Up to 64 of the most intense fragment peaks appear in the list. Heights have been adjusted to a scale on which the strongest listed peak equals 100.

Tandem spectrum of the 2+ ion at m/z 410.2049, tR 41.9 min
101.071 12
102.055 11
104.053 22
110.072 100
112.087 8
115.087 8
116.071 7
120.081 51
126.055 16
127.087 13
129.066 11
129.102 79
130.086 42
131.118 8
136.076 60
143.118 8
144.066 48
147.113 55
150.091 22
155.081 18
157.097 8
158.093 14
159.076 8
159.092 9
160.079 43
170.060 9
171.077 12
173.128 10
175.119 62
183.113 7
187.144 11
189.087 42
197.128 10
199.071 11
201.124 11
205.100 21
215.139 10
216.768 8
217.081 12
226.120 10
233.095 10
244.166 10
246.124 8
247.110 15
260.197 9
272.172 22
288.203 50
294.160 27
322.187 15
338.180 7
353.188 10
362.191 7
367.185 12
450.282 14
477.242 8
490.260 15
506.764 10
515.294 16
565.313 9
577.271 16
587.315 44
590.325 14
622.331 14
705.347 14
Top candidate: MTPSDLR
Reliability: high
Mods: none
Formula: C33H58N10O12S
Mass error: -0.5 ppm
Bond coverage: 4 of 6
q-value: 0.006
From protein: GAS2-like protein 1 (GAS2L1, Q99501)
Residues: 200-206
Protein's organism: Homo sapiens
Precursor neutral mass: 818.395 Da
Marked peaks:
101.071 12 ?
102.055 11 ?
104.053 22 immonium M
110.072 100 ?
112.087 8 immonium R-NH3
115.087 8 ?
116.071 7 ?
120.081 51 ?
126.055 16 ?
127.087 13 ?
129.066 11 ?
129.102 79 ?
130.086 42 ?
131.118 8 ?
136.076 60 ?
143.118 8 ?
144.066 48 ?
147.113 55 ?
150.091 22 ?
155.081 18 ?
157.097 8 ?
158.093 14 y1-NH3
159.076 8 ?
159.092 9 ?
160.079 43 ?
170.060 9 ?
171.077 12 ?
173.128 10 ?
175.119 62 y1
183.113 7 ?
187.144 11 ?
189.087 42 ?
197.128 10 ?
199.071 11 ?
201.124 11 ?
205.100 21 a2
215.139 10 ?
216.768 8 ?
217.081 12 ?
226.120 10 ?
233.095 10 b2
244.166 10 ?
246.124 8 ?
247.110 15 ?
260.197 9 ?
272.172 22 ?
288.203 50 y2
294.160 27 y5^2
322.187 15 ?
338.180 7 ?
353.188 10 ?
362.191 7 ?
367.185 12 ?
450.282 14 ?
477.242 8 ?
490.260 15 y4
506.764 10 ?
515.294 16 ?
565.313 9 ?
577.271 16 ?
587.315 44 y5
590.325 14 ?
622.331 14 ?
705.347 14 ?

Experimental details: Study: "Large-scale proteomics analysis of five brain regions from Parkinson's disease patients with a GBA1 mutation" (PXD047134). Sample source (organism): Homo sapiens. The sample: material: brain tissue; clinical group: idiopathic Parkinson's disease. The proteins had been digested by trypsin. These are HCD spectra acquired on Q Exactive HF.